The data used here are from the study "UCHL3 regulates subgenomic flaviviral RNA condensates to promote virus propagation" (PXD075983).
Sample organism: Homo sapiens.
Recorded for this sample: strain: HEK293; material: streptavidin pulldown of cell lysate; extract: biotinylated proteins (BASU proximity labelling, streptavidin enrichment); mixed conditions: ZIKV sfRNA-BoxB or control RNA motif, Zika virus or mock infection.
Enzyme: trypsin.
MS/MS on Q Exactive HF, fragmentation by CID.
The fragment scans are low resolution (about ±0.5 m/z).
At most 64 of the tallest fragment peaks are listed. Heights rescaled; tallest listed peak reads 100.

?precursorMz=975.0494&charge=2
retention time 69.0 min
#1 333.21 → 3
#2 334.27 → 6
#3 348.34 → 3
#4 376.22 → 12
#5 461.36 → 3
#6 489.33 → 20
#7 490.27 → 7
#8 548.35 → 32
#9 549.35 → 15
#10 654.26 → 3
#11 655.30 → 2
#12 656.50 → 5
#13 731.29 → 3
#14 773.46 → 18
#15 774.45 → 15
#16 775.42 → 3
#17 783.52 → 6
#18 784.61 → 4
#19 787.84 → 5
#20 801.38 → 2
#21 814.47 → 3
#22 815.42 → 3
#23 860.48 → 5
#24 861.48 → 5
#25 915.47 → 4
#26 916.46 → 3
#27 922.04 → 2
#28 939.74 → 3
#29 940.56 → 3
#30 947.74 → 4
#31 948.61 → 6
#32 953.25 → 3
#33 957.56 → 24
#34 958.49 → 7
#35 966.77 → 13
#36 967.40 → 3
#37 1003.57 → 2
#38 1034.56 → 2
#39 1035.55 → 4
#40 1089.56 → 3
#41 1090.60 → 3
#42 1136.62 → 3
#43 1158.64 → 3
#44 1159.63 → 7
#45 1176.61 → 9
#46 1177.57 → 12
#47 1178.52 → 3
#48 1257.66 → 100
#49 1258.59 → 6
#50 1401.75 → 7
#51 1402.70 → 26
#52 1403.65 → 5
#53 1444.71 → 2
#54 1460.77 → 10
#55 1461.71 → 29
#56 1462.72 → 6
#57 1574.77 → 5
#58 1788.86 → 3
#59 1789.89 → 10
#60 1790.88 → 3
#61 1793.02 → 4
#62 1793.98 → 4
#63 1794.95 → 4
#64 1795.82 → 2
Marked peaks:
* 548.35 = y2
* 773.46 = y4
* 860.48 = y5
* 1034.56 = y7
* 1460.77 = y11
* 376.22 = b1
* 489.33 = b2
* 814.47 = b5
* 915.47 = b6
* 1089.56 = b8
* 1176.61 = b9
* 1401.75 = b11
* 1158.64 = b9-H2O
* 1159.63 = b9-NH3
* 348.34 = a1
* 461.36 = a2
* 966.77 = parent-NH3^2+
* 490.27 = b2 isotope
* 549.35 = y2 isotope
Likeliest peptide: [+304.2071]-ALPNNTSSSPQPK[+304.2071]
Match confidence: 99%
Theoretical neutral mass: 1948.0875 Da | Mass error: -1.7 ppm | Matched intensity: 33% | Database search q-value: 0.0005 | From protein: Cellular tumor antigen p53 (TP53, P04637) | Residues: 307-319 | Neutral mass: 1948.084 Da